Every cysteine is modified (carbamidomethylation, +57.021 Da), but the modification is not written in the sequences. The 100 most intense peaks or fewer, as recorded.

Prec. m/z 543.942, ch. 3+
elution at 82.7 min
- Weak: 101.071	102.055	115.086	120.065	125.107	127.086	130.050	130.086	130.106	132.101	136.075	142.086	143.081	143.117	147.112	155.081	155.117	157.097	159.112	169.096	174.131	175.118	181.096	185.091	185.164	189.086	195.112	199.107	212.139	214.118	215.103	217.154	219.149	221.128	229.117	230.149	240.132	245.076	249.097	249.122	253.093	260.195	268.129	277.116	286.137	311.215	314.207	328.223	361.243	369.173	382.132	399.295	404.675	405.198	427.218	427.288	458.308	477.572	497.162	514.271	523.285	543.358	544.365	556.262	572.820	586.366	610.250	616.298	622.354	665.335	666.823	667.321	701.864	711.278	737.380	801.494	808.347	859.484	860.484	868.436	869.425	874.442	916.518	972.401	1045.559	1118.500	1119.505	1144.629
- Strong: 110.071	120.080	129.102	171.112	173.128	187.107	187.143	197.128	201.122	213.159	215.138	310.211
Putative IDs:
#1 LSPTIDEHDFNTKL (99%)
Modified residues: none
Formula: C72H112N18O25
Calculated monoisotopic mass: 1628.8046 Da
Intensity explained: 18%
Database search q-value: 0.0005
Source protein: Translation initiation factor IF-3 (infC, P55872)
Measured neutral mass: 1628.804 Da
Peaks accounted for:
ion	m/z
E immonium	102.06
H immonium	110.07
F immonium	120.08
y1	132.10
a2	173.13
a2 isotope	174.13
b2	201.12
y2	260.20
y3	361.24
y10++	616.30
y5	622.35
y11++	666.82
y11++ isotope	667.32
y6	737.38
y7	874.44
y9	1118.50
y9 isotope	1119.51

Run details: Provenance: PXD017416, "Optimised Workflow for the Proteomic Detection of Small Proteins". The sample derives from Bacillus subtilis subsp. subtilis str. 168. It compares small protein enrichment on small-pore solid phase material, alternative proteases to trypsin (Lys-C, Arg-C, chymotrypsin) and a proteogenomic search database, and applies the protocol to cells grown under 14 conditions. Sample conditions: strain: 168 trp+; material: cells (intracellular proteins); extract: Lys-C digest; method: Q Exactive, HCD. Protease used: trypsin. Method used for fragmentation: HCD.